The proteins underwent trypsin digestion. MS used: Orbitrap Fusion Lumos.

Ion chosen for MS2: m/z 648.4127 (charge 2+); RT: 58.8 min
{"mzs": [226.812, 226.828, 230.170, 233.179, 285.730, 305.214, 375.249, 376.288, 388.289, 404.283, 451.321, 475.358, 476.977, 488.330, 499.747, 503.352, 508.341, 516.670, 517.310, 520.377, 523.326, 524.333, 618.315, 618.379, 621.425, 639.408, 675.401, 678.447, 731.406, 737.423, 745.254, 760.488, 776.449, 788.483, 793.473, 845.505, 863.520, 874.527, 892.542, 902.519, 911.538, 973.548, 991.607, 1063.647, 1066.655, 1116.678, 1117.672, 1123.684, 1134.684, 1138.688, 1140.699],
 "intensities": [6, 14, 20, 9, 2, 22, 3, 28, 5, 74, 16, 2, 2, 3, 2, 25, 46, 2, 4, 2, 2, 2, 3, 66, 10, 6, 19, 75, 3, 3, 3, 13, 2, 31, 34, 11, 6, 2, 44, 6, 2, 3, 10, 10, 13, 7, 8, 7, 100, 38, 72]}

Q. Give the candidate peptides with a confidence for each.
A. [TMTpro]-VVN[Deamidated]GLGK[TMTpro] (0.99)

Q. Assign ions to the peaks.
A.
- 305.214: intact tag
- 376.288: a(1)
- 404.283: b(1)
- 451.321: y(1)
- 475.358: a(2)
- 503.352: b(2)
- 508.341: y(2)
- 618.379: b(3)
- 621.425: y(3)
- 639.408: p-H2O^2
- 675.401: b(4)
- 678.447: y(4)
- 760.488: a(5)
- 776.449: y(5)-NH3
- 788.483: b(5)
- 793.473: y(5)
- 845.505: b(6)
- 892.542: y(6)

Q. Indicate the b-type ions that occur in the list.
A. b1, b2, b3, b4, b5 and b6.

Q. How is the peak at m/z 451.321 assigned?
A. The ion y(1) accounts for m/z 451.321: the last residue (K), charge 1+.

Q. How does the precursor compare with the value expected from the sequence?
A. With a calculated m/z of 648.4126, the error comes to +0.2 ppm.